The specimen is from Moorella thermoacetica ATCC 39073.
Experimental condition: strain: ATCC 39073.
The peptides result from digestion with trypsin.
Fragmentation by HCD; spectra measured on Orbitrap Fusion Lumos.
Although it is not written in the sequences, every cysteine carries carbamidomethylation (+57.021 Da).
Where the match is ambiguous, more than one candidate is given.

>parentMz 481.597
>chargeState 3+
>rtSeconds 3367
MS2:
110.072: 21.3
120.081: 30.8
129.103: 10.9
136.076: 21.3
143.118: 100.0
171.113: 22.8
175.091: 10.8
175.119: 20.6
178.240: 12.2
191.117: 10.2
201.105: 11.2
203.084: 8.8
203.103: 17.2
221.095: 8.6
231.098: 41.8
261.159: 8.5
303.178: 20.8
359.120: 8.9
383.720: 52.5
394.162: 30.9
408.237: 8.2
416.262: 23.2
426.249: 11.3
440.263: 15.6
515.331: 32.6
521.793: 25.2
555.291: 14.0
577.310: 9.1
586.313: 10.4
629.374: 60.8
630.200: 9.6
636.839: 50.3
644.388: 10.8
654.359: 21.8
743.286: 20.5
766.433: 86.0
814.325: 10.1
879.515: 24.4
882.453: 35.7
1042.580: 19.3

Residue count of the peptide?
13 residues long.

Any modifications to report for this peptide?
Modifications to report: none.

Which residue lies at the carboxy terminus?
Residue: arginine (R).

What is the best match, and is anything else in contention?
AVTEYIHNVIGAR, almost certain, 99%

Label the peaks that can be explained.
143.118 is a(2) | 766.433 is y(7) | 629.374 is y(6) | 383.720 is y(7)^2+ | 636.839 is y(11)^2+ | 231.098 is int(TE) | 515.331 is y(5) | 394.162 is int(TEY) | 521.793 is y(9)^2+ | 879.515 is y(8) | 416.262 is y(4) | 171.113 is b(2) | 136.076 is immonium Y | 110.072 is immonium H | 303.178 is y(3) | 175.119 is y(1) | 1042.580 is y(9) | 203.103 is int(TE-28) | 440.263 is y(8)^2+ | 586.313 is y(10)^2+ | 577.310 is y(10)-18^2+

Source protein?
DNA mismatch repair protein MutS (mutS, Q2RJG2), residues 713 to 725; it is shared, with other genes numbering 1.